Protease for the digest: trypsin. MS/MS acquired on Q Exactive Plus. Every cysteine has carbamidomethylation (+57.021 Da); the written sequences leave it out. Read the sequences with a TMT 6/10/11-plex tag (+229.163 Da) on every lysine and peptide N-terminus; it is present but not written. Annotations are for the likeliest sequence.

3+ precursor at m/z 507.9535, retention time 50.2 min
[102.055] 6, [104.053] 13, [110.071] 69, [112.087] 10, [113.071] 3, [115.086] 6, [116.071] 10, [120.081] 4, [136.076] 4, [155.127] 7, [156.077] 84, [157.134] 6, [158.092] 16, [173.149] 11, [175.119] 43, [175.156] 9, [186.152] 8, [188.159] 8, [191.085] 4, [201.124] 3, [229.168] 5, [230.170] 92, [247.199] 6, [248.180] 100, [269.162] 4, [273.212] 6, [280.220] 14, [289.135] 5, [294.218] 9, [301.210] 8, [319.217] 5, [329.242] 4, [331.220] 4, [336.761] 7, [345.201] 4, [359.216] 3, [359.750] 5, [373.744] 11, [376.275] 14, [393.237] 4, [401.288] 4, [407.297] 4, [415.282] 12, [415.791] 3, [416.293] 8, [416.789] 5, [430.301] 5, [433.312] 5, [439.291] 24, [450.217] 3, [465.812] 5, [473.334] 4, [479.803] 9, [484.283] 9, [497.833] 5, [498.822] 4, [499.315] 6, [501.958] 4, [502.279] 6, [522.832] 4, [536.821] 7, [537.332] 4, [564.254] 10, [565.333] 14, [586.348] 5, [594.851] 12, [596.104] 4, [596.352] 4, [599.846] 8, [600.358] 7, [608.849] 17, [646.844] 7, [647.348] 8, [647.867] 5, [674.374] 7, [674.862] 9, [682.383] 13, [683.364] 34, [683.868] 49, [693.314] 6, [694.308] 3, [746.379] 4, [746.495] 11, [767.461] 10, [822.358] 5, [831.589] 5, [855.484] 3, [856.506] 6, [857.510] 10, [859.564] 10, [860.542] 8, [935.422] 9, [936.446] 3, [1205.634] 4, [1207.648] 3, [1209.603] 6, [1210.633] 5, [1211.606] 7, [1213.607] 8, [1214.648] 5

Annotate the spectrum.
175.119 [y1], 450.217 [y4], 564.254 [y5], 935.422 [y8], 294.218 [b1^2], 415.282 [b3^2], 479.803 [b4^2], 536.821 [b5^2], 565.333 [b6^2], 608.849 [b7^2], 674.374 [b8^2], 158.092 [y1-NH3], 289.135 [y2-NH3], 599.846 [b7-H2O^2], 502.279 [prec-NH3^3], 102.055 [imm E], 104.053 [imm M], 112.087 [imm R-NH3], 230.170 [cleaved tag]

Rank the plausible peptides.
{"KIEENGSMR": "very strong, 99%"}

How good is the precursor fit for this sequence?
By calculation the m/z is 507.9535, which means an error of 0.0 ppm.

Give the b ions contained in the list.
b1, b3, b4, b5, b6, b7 and b8.

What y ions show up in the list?
y1, y4, y5 and y8.

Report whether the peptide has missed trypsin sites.
The number of missed sites is 1: after K1.